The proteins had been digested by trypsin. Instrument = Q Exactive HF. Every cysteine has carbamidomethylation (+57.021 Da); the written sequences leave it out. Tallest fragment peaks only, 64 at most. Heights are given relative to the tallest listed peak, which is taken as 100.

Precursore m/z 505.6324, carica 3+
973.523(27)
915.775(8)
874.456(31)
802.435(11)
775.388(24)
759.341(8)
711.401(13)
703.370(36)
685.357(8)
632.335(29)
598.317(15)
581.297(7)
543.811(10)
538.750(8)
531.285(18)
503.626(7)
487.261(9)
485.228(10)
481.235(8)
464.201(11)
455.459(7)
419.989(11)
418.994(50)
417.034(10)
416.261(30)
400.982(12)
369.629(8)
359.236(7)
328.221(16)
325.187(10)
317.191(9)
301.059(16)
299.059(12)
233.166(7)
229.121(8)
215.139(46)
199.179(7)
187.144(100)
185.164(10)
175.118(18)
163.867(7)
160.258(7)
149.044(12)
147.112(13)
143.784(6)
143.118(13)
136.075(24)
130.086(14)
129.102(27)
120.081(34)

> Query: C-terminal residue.
K, lysine.

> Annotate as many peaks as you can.
| m/z | ion |
|---|---|
| 187.144 | a2+ |
| 215.139 | b2+ |
| 874.456 | y7+ |
| 973.523 | y8+ |
| 129.102 | y1-H2O+ |
| 775.388 | y6+ |
| 328.221 | LTL internal |
| 130.086 | y1-NH3+ |
| 147.112 | y1+ |
| 543.811 | y9++ |
| 487.261 | y8++ |

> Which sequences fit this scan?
{"TLTLIVVELDRDK": 0.98}
Probable second peptide in the scan: QGAIEVLVATDVAAR (3+), giving y1+ 175.118, y3+ 317.191, y4+ 416.261, y5+ 531.285, b6+ 598.317, y6+ 632.335, y7+ 703.370, b7+ 711.401, y8+ 802.435